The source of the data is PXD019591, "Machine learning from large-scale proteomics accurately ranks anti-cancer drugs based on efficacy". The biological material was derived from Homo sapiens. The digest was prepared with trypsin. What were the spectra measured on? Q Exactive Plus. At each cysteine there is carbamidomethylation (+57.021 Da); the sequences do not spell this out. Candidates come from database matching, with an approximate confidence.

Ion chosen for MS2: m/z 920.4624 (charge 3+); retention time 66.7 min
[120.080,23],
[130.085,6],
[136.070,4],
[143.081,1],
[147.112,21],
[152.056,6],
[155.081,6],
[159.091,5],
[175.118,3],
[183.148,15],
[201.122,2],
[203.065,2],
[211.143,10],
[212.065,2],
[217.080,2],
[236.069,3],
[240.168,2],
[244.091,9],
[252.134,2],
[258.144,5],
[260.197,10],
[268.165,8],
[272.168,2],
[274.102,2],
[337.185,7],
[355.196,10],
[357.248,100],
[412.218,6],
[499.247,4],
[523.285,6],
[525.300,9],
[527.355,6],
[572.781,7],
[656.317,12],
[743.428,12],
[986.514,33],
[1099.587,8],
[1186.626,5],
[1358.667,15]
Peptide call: SGLPGLSSVDINNFGDSINESEGIPLK
Certainty: near certain, 99%
Could also be: none in contention
Modified residues: none; Molecular formula: C119H191N31O44; Mass error: -0.3 ppm; Bonds covered: 13 of 26; From protein: Proliferation marker protein Ki-67 (MKI67, P46013); Organism: Homo sapiens; Termini: one end was not made by the enzyme; Stretches of unproven order: S1-L3, S7-F14, G15-D16, N19-E20, S21-E22, G23-I24
Ions assigned:
m/z 147.112: y1
m/z 260.197: y2
m/z 357.248: y3
m/z 527.355: y5
m/z 743.428: y7
m/z 986.514: y9
m/z 1099.587: y10
m/z 1186.626: y11
m/z 1358.667: y13
m/z 258.144: b3
m/z 355.196: b4
m/z 412.218: b5
m/z 525.300: b6
m/z 130.085: y1-NH3
m/z 337.185: b4-H2O
m/z 155.081: internal-PG
m/z 183.148: internal-LP-CO
m/z 201.122: internal-LS
m/z 203.065: internal-DS
m/z 211.143: internal-LP
m/z 217.080: internal-ES
m/z 244.091: internal-NE
m/z 268.165: internal-GLP
m/z 274.102: internal-SEG
m/z 120.080: imm. F